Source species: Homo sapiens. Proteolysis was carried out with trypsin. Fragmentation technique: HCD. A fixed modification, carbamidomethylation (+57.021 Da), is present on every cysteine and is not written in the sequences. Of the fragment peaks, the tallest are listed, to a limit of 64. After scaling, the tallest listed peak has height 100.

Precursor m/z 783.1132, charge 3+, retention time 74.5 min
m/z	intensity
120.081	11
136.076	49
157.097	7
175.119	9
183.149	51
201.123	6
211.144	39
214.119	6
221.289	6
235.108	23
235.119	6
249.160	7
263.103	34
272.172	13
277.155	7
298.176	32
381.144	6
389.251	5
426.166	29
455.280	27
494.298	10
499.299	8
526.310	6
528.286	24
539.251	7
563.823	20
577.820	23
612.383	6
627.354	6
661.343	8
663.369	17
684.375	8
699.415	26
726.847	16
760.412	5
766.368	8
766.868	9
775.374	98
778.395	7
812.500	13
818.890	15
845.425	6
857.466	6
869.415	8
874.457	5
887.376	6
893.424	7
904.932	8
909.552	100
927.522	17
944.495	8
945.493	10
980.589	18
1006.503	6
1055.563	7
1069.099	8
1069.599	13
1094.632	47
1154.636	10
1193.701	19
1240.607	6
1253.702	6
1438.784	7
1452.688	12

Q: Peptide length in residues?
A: Number of residues: 22.

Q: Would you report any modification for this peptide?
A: Modifications to report: none.

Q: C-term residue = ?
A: Arginine, symbol R.

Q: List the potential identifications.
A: PLSPVPHVNNVVNAPLSINIPR (99%)

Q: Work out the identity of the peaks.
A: 175.12 -> y1+ | 183.15 -> a2+ | 201.12 -> LS internal | 211.14 -> b2+ | 214.12 -> VN internal | 235.12 -> PH internal | 272.17 -> y2+ | 298.18 -> b3+ | 455.28 -> y8++ | 494.30 -> b5+ | 499.30 -> y4+ | 528.29 -> b10++ | 577.82 -> b11++ | 612.38 -> y5+ | 627.35 -> b12++ | 661.34 -> PHVNNV internal | 684.38 -> b13++ | 699.42 -> y6+ | 812.50 -> y7+ | 909.55 -> y8+ | 927.52 -> y17++ | 980.59 -> y9+ | 1055.56 -> b10+ | 1069.10 -> y20++ | 1069.60 -> y20++ iso1 | 1094.63 -> y10+ | 1154.64 -> b11+ | 1193.70 -> y11+ | 1253.70 -> b12+ | 1438.78 -> b14+

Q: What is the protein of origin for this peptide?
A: Serine/threonine-protein phosphatase 2A regulatory subunit B'' subunit alpha (PPP2R3A, Q06190), residues 690 to 711.

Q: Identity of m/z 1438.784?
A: m/z 1438.784 is identified as b14+, representing the first 14 residues (PLSPVPHVNNVVNA), charge 1+.

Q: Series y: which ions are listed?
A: y1, y2, y4, y5, y6, y7, y8, y9, y10, y11, y17 and y20.

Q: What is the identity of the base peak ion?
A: The peak at m/z 909.552 is assigned to y8+, which represents the last 8 residues (PLSINIPR), charge 1+.